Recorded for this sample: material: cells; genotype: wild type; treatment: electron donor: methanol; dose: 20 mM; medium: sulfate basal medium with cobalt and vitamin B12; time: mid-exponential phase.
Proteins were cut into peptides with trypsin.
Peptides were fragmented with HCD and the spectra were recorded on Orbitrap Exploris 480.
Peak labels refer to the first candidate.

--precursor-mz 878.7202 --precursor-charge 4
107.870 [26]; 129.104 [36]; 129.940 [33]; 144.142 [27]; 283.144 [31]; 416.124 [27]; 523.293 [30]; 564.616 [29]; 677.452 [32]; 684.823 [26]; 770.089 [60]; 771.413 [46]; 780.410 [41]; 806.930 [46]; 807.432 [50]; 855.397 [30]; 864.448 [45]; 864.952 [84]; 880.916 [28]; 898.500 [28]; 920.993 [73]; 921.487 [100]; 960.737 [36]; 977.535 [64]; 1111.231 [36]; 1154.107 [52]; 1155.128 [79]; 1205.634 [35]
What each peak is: 771.41 -> y14^2, 806.93 -> y15^2 +A, 864.45 -> y16^2 +D, 920.99 -> y17^2 +L, 977.54 -> y18^2 +L, 1154.11 -> y22^2, 1205.63 -> b11, 283.14 -> PAN internal, 807.43 -> y15^2 13C, 864.95 -> y16^2 13C, 921.49 -> y17^2 13C
Rank 1: EITPAHVVWTAPANALLDALDSDAPRLPTVAMR
ID confidence: 60%
Alternative assignments: nothing close